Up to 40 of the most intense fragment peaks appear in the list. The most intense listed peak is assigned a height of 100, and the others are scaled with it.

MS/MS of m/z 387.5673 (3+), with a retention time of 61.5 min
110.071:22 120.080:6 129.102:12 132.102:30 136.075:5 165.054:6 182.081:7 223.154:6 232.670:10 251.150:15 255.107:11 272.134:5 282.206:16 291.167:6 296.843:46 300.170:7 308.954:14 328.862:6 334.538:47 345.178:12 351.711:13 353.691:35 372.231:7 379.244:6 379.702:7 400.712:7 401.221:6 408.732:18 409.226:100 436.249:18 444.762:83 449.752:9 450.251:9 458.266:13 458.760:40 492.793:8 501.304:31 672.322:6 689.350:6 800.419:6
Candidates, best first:
1) DRFNRKVIL | 0.99
Modifications: none
Elemental formula: C52H89N17O13
Monoisotopic mass: 1159.6826 Da
Precursor mass error: -2.2 ppm
Share of listed intensity explained: 34%
Species: Homo sapiens
Observed mass: 1159.680 Da
Annotated peaks: 120.080 [imm(F)], 132.102 [y1], 255.107 [b2-NH3], 272.134 [b2], 345.178 [b5^2+], 400.712 [b6-NH3^2+], 409.226 [b6^2+], 449.752 [b7-H2O^2+], 450.251 [b7-NH3^2+], 458.760 [b7^2+], 672.322 [b5-NH3], 689.350 [b5], 800.419 [b6-NH3]

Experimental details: Species: Homo sapiens. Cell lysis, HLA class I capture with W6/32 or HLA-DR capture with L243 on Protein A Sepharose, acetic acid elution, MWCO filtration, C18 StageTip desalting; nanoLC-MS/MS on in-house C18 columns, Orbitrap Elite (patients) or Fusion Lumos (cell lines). Sample conditions: material: peripheral blood mononuclear cells; clinical group: acute myeloid leukemia; extract: HLA-bound peptides (immunoprecipitation). The peptides were analyzed without enzymatic digestion. The spectra were recorded with HCD fragmentation.